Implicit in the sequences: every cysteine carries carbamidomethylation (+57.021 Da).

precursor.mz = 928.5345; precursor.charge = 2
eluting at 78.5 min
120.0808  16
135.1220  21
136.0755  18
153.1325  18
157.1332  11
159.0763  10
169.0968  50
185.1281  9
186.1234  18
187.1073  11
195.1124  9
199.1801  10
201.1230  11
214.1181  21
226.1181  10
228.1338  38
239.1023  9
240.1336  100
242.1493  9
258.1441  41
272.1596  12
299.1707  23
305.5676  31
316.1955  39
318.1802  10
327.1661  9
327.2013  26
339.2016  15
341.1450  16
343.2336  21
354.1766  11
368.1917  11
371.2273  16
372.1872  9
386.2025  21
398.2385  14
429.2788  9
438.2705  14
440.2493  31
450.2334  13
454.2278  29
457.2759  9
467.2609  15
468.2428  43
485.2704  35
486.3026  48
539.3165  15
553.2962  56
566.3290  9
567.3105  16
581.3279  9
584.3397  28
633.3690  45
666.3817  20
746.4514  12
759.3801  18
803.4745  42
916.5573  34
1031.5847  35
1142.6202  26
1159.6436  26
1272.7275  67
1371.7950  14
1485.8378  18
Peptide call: VSALNVLQDLGLFGLYK(+6)
Posterior probability: 99%
Elemental formula: C81[13C]6H140N20O24 | Explained intensity: 76% | Source protein: Electrogenic aspartate/glutamate antiporter SLC25A12, mitochondrial (Slc25a12, Q8BH59) | Location: 466-482 | Measured neutral mass: 1855.054 Da
Matched peaks: 153.1325: y1, 316.1955: y2, 429.2788: y3, 486.3026: y4, 633.3690: y5, 746.4514: y6, 803.4745: y7, 916.5573: y8, 1031.5847: y9, 1159.6436: y10, 1272.7275: y11, 1371.7950: y12, 1485.8378: y13, 187.1073: b2, 258.1441: b3, 371.2273: b4, 485.2704: b5, 584.3397: b6, 135.1220: y1-H2O, 299.1707: y2-NH3, 1142.6202: y10-NH3, 169.0968: b2-H2O, 240.1336: b3-H2O, 467.2609: b5-H2O, 468.2428: b5-NH3, 566.3290: b6-H2O, 567.3105: b6-NH3, 343.2336: a4, 457.2759: a5, 157.1332: int AL-CO, 159.0763: int SA, 185.1281: int AL, 186.1234: int NV-CO, 214.1181: int NV, 228.1338: int LN, 242.1493: int LQ, 272.1596: int SAL, 318.1802: int GLF, 327.2013: int LNV, 386.2025: int SALN, 398.2385: int ALNV, 120.0808: Imm-F, 136.0755: Imm-Y

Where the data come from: Organism of origin: Mus musculus. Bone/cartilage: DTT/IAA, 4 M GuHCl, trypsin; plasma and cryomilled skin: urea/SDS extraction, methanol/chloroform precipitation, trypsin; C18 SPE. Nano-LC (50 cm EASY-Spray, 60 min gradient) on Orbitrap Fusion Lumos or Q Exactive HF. The peptides come from proteins digested with trypsin. These are HCD spectra.